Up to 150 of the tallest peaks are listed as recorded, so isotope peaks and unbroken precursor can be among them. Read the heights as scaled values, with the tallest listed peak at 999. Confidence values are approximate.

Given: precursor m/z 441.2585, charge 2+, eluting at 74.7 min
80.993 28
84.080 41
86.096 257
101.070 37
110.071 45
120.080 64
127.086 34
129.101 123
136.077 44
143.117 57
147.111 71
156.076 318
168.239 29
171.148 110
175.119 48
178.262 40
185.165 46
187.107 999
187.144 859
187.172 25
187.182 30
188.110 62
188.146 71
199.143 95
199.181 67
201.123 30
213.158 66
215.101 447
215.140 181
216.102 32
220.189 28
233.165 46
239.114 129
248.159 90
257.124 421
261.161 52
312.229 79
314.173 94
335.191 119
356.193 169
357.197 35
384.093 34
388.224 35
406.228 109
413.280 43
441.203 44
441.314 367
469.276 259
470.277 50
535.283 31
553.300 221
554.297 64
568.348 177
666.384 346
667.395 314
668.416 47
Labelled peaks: 86.096 = immonium L/I, 110.071 = immonium H, 156.076 = y1, 171.148 = internal-VV-CO, 185.165 = internal-VL-CO, 187.107 = a2, 199.143 = internal-VV, 201.123 = internal-VT, 213.158 = internal-VL, 215.101 = b2, 216.102 = b2 13C, 239.114 = y2-H2O, 257.124 = y2, 312.229 = internal-VVL, 314.173 = b3, 356.193 = y3, 357.197 = y3 13C, 469.276 = y4, 470.277 = y4 13C, 568.348 = y5
ID: DVVVLVTH, probability 99%
Mods: none
Chemical formula: C40H68N10O12
Monoisotopic mass: 880.5018 Da
Precursor mass error: +0.7 ppm
Explained intensity: 50%
Backbone bonds with an ion: 6 of 7
Stretches of unproven order: D1-V2

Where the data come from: Sample details: organism: Saccharomyces cerevisiae. Digestion: trypsin. Fragmentation technique: HCD.